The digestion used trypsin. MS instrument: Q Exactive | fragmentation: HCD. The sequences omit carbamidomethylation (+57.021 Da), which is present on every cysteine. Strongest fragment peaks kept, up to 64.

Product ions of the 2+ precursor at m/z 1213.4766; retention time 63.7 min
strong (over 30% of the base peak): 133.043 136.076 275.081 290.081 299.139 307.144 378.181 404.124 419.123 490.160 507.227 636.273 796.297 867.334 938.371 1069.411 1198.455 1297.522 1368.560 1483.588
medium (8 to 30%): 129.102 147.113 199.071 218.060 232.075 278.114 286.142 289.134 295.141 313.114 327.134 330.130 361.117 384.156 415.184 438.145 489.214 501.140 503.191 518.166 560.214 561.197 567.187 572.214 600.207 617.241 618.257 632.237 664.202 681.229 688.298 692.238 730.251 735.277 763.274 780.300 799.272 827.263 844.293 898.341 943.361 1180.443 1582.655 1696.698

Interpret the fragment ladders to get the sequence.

The uncharged mass of the precursor at m/z 1213.4766 (2+) is 2424.939 Da.

Reading the y ions from the C-terminus, with water plus a proton (19.018) as the start:
y1 147.113: +128.095 = K
y2 307.144: +160.031 = C(+57.02)
y3 378.181: +71.037 = A
y4 507.227: +129.046 = E
y6 796.297: +289.070 = maybe C(+57.02) + E; order not shown
y7 867.334: +71.037 = A
y8 938.371: +71.037 = A
y9 1069.411: +131.040 = M
y10 1198.455: +129.044 = E
y11 1297.522: +99.067 = V
y12 1368.560: +71.038 = A
y13 1483.588: +115.028 = D
y14 1582.655: +99.067 = V
y15 1696.698: +114.043 = N
Last y -> MH+ (whole peptide): 729.25 = unidentified residues

The b ions, taken from the N-terminus, build up from a proton (1.007):
b2 327.134: +326.127 = a gap consistent with Y + Y
b3 384.156: +57.022 = G
b? 730.251: +346.095 = maybe C(+57.02) + W; order not shown
b? 844.293: +114.042 = N
b? 943.361: +99.068 = V

Reading, N- to C-terminus: <326.127>G<346.095>NVDAVEMAA<289.070>EACK (unresolved stretches are given as masses).

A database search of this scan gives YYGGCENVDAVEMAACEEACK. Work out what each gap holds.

- YY: calculated 326.127, observed 326.127
- GC(+57.02)E: calculated 346.095, observed 346.095
- C(+57.02)E: calculated 289.073, observed 289.070
Calculated mass 2424.933 Da; observed 2424.939 Da.

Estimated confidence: 99%
Explained peaks: [(129.102, "y1-H2O"), (133.043, "Imm-C(cam)"), (136.076, "Imm-Y"), (147.113, "y1"), (218.060, "int GC"), (232.075, "int AC"), (275.081, "int GGC"), (278.114, "int YGG"), (286.142, "int VDA"), (289.134, "y2-H2O"), (290.081, "int CE"), (299.139, "a2"), (307.144, "y2"), (327.134, "b2"), (330.130, "int EEA"), (361.117, "int ACE"), (378.181, "y3"), (384.156, "b3"), (404.124, "int CEN"), (415.184, "int DAVE"), (419.123, "int CEE"), (438.145, "int YGGC"), (489.214, "y4-H2O"), (490.160, "int ACEE"), (503.191, "int CENV"), (507.227, "y4"), (618.257, "y5-H2O"), (730.251, "b6"), (796.297, "y6"), (827.263, "b7-NH3"), (844.293, "b7"), (867.334, "y7"), (938.371, "y8"), (943.361, "b8"), (1069.411, "y9"), (1180.443, "y10-H2O"), (1198.455, "y10"), (1297.522, "y11"), (1368.560, "y12"), (1483.588, "y13"), (1582.655, "y14"), (1696.698, "y15")]